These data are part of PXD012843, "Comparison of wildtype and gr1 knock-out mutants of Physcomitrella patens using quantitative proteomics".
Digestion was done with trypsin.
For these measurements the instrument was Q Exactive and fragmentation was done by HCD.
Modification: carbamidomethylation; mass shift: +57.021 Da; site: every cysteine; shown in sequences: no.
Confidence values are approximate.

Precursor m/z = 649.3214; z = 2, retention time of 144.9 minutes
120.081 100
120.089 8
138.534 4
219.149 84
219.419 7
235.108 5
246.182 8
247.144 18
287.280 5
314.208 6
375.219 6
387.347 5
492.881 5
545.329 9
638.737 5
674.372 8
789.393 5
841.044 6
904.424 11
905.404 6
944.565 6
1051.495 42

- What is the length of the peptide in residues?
  11 residues.

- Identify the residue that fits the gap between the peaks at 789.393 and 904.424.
  The spacing of 115.031 matches aspartate (D), whose residue mass is 115.027.

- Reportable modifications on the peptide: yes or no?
  No, nothing to report.

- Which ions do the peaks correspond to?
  {"Imm-F": 120.081, "a2+": 219.149, "y2+": 246.182, "b2+": 247.144, "y3+": 375.219, "y5+": 545.329, "y6+": 674.372, "y7+": 789.393, "y8+": 904.424, "b8-H2O+": 905.404, "y9+": 1051.495}

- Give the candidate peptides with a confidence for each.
  FVFDDEGLEVK
Probability correct: 99%
Not ruled out: -